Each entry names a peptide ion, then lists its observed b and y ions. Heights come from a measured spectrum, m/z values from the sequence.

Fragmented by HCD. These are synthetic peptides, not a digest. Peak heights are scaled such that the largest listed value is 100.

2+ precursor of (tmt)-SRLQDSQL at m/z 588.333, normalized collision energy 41
132.102 10 y1
317.202 4 b1
357.727 11 b4^2
415.240 100 b5^2
458.756 18 b6^2
473.303 7 b2
522.785 14 b7^2
586.387 19 b3
714.446 6 b4
829.473 24 b5
859.463 6 y7
916.505 11 b6

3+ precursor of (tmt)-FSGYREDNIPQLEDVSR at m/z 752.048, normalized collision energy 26
361.219 50 y3
542.767 100 b7^2
656.330 25 b9^2
947.463 50 b14^2

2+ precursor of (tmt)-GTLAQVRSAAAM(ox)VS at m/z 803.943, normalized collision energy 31
205.118 7 y2
287.192 13 b1
352.154 7 y3
388.239 18 b2
423.191 2 y4
478.298 21 b7^2
501.323 18 b3
521.814 8 b8^2
557.333 10 b9^2
572.361 16 b4
592.851 16 b10^2
628.370 44 b11^2
700.419 18 b5
701.887 96 b12^2
751.422 100 b13^2
799.488 13 b6
808.398 6 y8
907.467 3 y9
1035.525 5 y10
1106.562 6 y11
1184.695 5 b10
1219.646 5 y12
1255.732 5 b11